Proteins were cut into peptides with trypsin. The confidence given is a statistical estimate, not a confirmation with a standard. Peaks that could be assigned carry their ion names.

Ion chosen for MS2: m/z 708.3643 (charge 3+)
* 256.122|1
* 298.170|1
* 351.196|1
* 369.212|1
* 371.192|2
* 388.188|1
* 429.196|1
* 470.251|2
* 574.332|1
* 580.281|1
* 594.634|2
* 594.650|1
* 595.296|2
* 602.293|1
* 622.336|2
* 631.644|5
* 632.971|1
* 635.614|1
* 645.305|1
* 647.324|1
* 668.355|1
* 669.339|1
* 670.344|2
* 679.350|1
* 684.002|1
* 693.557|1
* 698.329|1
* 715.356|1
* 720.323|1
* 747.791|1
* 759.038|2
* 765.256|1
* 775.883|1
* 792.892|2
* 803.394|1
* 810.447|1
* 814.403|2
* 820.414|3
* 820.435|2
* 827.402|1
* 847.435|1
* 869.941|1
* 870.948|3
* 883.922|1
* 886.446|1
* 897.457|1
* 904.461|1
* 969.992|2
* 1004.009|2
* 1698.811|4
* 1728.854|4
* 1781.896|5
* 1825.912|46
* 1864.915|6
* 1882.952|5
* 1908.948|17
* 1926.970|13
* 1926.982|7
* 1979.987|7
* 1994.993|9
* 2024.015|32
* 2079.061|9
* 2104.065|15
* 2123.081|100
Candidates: no reliable match
Observed mass: 2122.071 Da